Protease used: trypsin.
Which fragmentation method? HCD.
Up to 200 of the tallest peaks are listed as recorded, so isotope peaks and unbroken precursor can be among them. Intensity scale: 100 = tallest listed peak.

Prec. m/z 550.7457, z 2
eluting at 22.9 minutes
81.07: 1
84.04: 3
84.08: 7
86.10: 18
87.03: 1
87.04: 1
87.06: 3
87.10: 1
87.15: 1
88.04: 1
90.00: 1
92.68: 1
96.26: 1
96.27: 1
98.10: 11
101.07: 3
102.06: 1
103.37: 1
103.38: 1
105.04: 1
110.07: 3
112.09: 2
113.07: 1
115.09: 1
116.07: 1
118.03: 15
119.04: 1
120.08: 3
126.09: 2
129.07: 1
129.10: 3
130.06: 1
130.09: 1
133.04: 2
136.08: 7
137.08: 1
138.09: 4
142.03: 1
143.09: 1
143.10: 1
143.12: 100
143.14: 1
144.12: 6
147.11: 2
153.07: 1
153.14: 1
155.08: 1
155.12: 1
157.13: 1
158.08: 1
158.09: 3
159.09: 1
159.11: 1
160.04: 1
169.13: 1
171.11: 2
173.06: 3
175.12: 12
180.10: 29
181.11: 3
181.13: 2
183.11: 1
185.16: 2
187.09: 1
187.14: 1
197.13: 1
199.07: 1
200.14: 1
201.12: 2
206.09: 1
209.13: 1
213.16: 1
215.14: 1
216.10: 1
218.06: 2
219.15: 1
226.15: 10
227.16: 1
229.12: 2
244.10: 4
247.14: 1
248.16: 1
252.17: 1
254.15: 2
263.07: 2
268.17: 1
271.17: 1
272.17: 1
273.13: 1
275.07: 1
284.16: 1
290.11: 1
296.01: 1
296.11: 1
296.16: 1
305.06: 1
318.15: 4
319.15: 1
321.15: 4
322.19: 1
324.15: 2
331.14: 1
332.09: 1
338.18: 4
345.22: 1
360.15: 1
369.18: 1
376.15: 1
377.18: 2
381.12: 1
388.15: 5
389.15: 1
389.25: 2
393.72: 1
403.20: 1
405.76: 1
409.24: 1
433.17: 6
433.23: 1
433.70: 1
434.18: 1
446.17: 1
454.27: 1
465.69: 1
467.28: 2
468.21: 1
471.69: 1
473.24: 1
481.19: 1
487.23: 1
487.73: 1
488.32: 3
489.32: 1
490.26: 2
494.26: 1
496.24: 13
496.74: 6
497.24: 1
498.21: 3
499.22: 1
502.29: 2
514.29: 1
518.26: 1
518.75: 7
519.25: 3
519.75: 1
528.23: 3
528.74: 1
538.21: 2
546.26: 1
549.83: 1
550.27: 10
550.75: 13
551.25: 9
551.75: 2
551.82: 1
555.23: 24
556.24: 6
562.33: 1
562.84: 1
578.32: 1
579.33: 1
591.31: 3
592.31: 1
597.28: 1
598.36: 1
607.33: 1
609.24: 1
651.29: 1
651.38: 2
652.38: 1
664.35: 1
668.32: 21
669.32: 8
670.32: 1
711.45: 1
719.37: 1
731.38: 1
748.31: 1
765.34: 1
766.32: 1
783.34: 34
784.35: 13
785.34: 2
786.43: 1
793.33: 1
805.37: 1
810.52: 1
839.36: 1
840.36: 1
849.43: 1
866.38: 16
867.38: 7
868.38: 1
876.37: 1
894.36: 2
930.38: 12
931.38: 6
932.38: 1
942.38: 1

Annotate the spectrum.
y1	175.12
y2	338.18
y3	498.21
y4	555.23
y5	668.32
y6	783.34
y7	930.38
y7 2+	465.69
b1	171.11
b2	318.15
b3	433.17
b4	546.26
y1-NH3	158.09
y2-NH3	321.15
y3-NH3	481.19
y4-NH3	538.21
y5-NH3	651.29
y6-H2O	765.34
y6-NH3	766.32
y7-CH4SO	866.38
y7-CH4SO 2+	433.70
b2-CH4SO	254.15
b3-CH4SO	369.18
a1	143.12
a4	518.26
prec-CH4SO 2+	518.75
prec 2+	550.75
internal DL-CO	201.12
internal GC(+57.02)	218.06
internal DL	229.12
internal M(+15.99)D	263.07
internal LGC(+57.02)	331.14
internal M(+15.99)DL	376.15
internal GC(+57.02)Y	381.12
internal DLGC(+57.02)	446.17
imm L/I	86.10
imm D	88.04
imm R-NH3	112.09
imm C(cam)	133.04
imm Y	136.08
imm Y 13C	137.08
a1 13C	144.12
b2 13C	319.15
b3 13C	434.18
prec-CH4SO 2+ 13C	519.25
prec-CH4SO 2+ 13C2	519.75
prec 2+ 13C	551.25
prec 2+ 13C2	551.75
y4 13C	556.24
y5 13C	669.32
y5 13C2	670.32
y6 13C	784.35
y7-CH4SO 13C	867.38
y7-CH4SO 13C2	868.38
y7 13C	931.38
y7 13C2	932.38

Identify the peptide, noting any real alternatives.
(+57.02)-LM(+15.99)DLGC(+57.02)YR (strong, 90%)

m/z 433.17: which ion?
The identity of the m/z 433.17 peak is b3: the first 3 residues (LMD), charge 1+.

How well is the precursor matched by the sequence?
Calc. m/z 550.7468, error -2.0 ppm.

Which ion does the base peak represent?
m/z 143.12: a1, the first residue (L), charge 1+, minus CO.